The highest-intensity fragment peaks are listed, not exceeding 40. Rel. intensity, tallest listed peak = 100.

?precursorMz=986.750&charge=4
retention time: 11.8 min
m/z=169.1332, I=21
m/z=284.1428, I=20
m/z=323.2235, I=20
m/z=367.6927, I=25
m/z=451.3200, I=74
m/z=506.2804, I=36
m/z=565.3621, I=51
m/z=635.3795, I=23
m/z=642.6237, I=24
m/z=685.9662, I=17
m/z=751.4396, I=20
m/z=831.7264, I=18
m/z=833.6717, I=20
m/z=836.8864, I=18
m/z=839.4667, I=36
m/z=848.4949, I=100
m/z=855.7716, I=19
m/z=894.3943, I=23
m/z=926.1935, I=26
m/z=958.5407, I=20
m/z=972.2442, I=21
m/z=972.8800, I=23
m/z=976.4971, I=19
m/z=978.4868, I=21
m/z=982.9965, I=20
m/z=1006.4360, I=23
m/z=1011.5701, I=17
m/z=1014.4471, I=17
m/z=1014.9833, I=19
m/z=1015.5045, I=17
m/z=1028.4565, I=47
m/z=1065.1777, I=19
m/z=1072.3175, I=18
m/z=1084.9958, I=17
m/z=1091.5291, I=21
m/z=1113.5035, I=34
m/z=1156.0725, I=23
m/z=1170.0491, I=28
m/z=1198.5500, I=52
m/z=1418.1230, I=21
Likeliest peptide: (tmtpro)-HEYIEDVGEC(cam)HNHMIGIGPVLNIYPWNK(tmtpro) with an M+1 precursor, fair, 75% / (tmtpro)-HEYIEDVGEC(cam)HNHMIGIGPVLN(deam)IYPWNK(tmtpro), speculative, 10%
The 1 Da shift has two readings: isotope or deamidation.
Species: Homo sapiens; Measured neutral mass: 3942.971 Da (M+1 peak)
Annotation (best match):
m/z 367.6927: b3++
m/z 451.3200: y1
m/z 506.2804: y5++
m/z 565.3621: y2
m/z 685.9662: b14+++
m/z 751.4396: y3
m/z 831.7264: b19+++
m/z 848.4949: y4
m/z 894.3943: b12++
m/z 976.4971: b5
m/z 1011.5701: y5
m/z 1028.4565: b14++
m/z 1084.9958: b15++
m/z 1091.5291: b6
m/z 1113.5035: b16++
m/z 1170.0491: b17++
m/z 1198.5500: b18++

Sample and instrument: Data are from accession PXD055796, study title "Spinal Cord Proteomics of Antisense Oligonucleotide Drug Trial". Sample: Homo sapiens. Digested with trypsin. MS/MS on Orbitrap Astral, fragmentation by HCD.